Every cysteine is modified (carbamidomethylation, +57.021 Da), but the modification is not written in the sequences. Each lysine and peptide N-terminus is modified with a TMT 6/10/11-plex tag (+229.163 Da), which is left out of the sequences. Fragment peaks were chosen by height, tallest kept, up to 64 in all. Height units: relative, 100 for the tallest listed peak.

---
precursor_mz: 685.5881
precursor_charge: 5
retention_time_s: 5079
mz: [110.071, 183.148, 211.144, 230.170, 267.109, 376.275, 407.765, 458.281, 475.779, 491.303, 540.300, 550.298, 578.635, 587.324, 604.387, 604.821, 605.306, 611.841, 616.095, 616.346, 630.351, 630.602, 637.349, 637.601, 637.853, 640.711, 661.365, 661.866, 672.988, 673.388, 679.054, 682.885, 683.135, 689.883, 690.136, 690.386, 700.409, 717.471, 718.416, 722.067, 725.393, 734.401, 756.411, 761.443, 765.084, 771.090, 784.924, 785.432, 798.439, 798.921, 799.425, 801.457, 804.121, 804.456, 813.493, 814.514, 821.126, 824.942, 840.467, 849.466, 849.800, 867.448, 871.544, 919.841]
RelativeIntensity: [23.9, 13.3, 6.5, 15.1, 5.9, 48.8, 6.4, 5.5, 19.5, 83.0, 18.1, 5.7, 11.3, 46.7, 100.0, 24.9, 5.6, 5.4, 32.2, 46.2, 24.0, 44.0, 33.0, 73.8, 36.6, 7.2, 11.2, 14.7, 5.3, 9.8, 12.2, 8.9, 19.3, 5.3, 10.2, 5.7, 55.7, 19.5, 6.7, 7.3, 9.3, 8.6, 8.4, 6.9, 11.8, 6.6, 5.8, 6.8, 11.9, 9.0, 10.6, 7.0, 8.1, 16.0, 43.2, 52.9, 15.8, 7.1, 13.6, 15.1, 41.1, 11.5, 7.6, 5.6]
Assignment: DIEIIHEELQLKDEEM(+15.99)IGPIIDK [weak] / DIEIIHEELQLKDEEM(+15.99)IGPILDK [weak]
I/L variants: identical fragment masses.
Fragment assignments (first sequence):
  604.387 y3
  491.303 y2
  700.409 b4
  376.275 y1
  587.324 b3
  813.493 b5
  604.821 b8++
  110.071 imm. H
  475.779 b6++
  717.471 y4
  540.300 b7++
  230.170 tag ion
  661.866 b9++ isotope
  183.148 int PI-CO
  679.054 b13+++
  765.084 b15+++
  661.365 b9++
  725.393 b10++
  871.544 y6
  722.067 b14+++
  640.711 b12+++
  211.144 int PI
  407.765 y5++
  267.109 int HE
  458.281 b2

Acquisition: Organisms in this study: Homo sapiens and Mus musculus. Experimental condition: method: TMT isobaric labelling, high pH reversed-phase fractionation, nanoLC-MS/MS DDA; fraction: fraction 11. The proteins were cleaved with trypsin. Fragmentation = HCD.